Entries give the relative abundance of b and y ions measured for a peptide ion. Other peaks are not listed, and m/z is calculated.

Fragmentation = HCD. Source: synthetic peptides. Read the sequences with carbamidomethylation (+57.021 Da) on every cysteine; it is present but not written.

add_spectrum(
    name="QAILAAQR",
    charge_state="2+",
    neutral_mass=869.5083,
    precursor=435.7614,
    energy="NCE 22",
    mzs=np.array([175.119,200.103,279.672,303.178,313.187,336.214,374.215,426.271,445.252,558.336,671.420,742.457]),
    intensities=np.array([50,210,170,90,190,80,520,30,1000,650,360,50]),
    assignment=["y1","b2","y5++","y2","b3","y6++","y3","b4","y4","y5","y6","y7"]
)

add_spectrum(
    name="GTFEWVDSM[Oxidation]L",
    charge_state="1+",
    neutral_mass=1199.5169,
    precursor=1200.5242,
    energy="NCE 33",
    mzs=np.array([159.076,279.137,306.145,366.169,435.187,481.196,580.265,621.267,720.335,766.344,835.362,922.394]),
    intensities=np.array([49,402,256,305,1000,85,171,780,463,61,73,61]),
    assignment=["b2","y2","b3","y3","b4","y4","y5","b5","b6","y6","b7","b8"]
)

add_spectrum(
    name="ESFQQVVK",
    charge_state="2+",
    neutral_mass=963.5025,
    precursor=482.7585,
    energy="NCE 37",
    mzs=np.array([147.113,217.082,246.181,345.250,374.721,473.308,601.367,748.435,835.467]),
    intensities=np.array([1000,70,670,280,30,350,390,230,90]),
    assignment=["y1","b2","y2","y3","y6++","y4","y5","y6","y7"]
)

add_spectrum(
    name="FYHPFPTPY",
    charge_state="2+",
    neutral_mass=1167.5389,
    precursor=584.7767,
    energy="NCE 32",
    mzs=np.array([182.081,279.134,380.182,448.198,545.251,692.319,789.372,890.420]),
    intensities=np.array([30,1000,20,500,40,150,20,90]),
    assignment=["y1","y2","y3","b3","b4","b5","b6","b7"]
)

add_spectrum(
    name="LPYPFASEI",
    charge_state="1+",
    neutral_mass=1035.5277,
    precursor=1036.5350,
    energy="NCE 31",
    mzs=np.array([211.144,348.177,374.207,419.214,471.260,566.282,618.329,663.335,689.366,776.398,826.398,905.440,923.451]),
    intensities=np.array([210,40,150,60,110,60,80,1000,140,40,160,110,150]),
    assignment=["b2","y3","b3","y4","b4","y5","b5","y6","b6","b7","y7","b8","y8"]
)

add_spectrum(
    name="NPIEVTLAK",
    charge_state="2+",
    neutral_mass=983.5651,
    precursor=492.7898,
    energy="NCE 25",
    mzs=np.array([147.113,212.103,325.187,387.242,432.282,435.768,454.230,531.350,660.393,773.477]),
    intensities=np.array([90,120,230,110,390,1000,100,190,600,400]),
    assignment=["y1","b2","b3","y7++","y4","y8++","b4","y5","y6","y7"]
)

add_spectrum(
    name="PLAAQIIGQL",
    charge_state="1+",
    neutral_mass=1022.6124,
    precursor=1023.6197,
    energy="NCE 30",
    mzs=np.array([211.144,260.160,282.181,317.182,353.218,430.266,481.277,594.361,671.409,707.445,764.466,892.525]),
    intensities=np.array([120,20,370,30,290,40,1000,870,30,240,60,70]),
    assignment=["b2","y2","b3","y3","b4","y4","b5","b6","y6","b7","b8","b9"]
)

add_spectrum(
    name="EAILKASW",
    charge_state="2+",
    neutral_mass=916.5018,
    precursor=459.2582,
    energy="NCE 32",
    mzs=np.array([201.087,205.097,292.129,302.676,314.171,359.218,363.166,427.255,491.261,604.345,626.387,717.429,788.466]),
    intensities=np.array([290,440,270,30,40,60,80,30,940,1000,10,190,30]),
    assignment=["b2","y1","y2","y5++","b3","y6++","y3","b4","y4","y5","b6","y6","y7"]
)

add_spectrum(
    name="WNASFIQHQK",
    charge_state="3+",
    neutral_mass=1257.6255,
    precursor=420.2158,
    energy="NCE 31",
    mzs=np.array([147.113,206.619,275.171,301.130,327.190,372.167,400.724,412.230,444.240,459.199,479.759,536.780,540.289,606.267,653.373,800.441,887.473,958.510]),
    intensities=np.array([410,50,430,150,130,70,250,1000,290,30,160,100,740,30,760,430,560,20]),
    assignment=["y1","y3++","y2","b2","y5++","b3","y6++","y3","y7++","b4","y8++","y9++","y4","b5","y5","y6","y7","y8"]
)

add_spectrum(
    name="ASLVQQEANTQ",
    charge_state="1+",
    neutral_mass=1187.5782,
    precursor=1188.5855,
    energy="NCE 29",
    mzs=np.array([147.076,248.124,272.160,362.167,371.229,433.204,499.287,562.247,627.346,690.305,756.389,818.364,827.426,941.469,1042.516]),
    intensities=np.array([20,40,560,40,760,40,470,40,660,230,1000,190,580,240,430]),
    assignment=["y1","y2","b3","y3","b4","y4","b5","y5","b6","y6","b7","y7","b8","b9","b10"]
)

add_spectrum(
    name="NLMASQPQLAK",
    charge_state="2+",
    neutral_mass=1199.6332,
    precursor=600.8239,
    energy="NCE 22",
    mzs=np.array([147.113,218.150,228.134,331.234,359.175,430.212,487.260,517.244,543.802,556.345,645.302,684.404,771.436,842.473,870.414,973.514,983.498,1054.535]),
    intensities=np.array([70,80,660,30,400,190,190,40,70,370,70,90,440,810,20,1000,40,40]),
    assignment=["y1","y2","b2","y3","b3","b4","y9++","b5","y10++","y5","b6","y6","y7","y8","b8","y9","b9","b10"]
)

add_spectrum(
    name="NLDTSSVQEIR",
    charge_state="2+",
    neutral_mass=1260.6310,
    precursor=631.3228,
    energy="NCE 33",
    mzs=np.array([175.119,228.134,288.203,343.161,417.246,444.209,531.241,545.304,644.373,731.405,818.437,919.484,1034.511,1147.595]),
    intensities=np.array([190,610,260,180,100,70,20,240,140,300,400,520,1000,10]),
    assignment=["y1","b2","y2","b3","y3","b4","b5","y4","y5","y6","y7","y8","y9","y10"]
)

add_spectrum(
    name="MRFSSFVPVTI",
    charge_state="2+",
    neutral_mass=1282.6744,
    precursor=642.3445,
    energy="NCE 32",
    mzs=np.array([132.102,233.150,288.149,332.218,378.679,428.213,429.271,476.739,528.339,576.797,609.281,756.350,855.418,952.471,1051.539,1152.587]),
    intensities=np.array([130,610,20,20,10,30,260,70,10,20,30,280,1000,30,370,50]),
    assignment=["y1","y2","b2","y3","b6++","b7++","y4","b8++","y5","b10++","b5","b6","b7","b8","b9","b10"]
)

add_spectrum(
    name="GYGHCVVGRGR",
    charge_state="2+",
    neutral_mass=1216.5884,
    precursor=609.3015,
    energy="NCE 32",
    mzs=np.array([175.119,221.092,232.140,387.174,415.172,445.263,470.748,499.259,544.331,575.203,580.791,643.400,674.271,773.340,803.430,986.463,1043.484]),
    intensities=np.array([584,90,427,719,540,124,584,1000,315,326,281,315,405,135,528,270,292]),
    assignment=["y1","b2","y2","b7++","b4","y4","y8++","y9++","y5","b5","y10++","y6","b6","b7","y7","b9","b10"]
)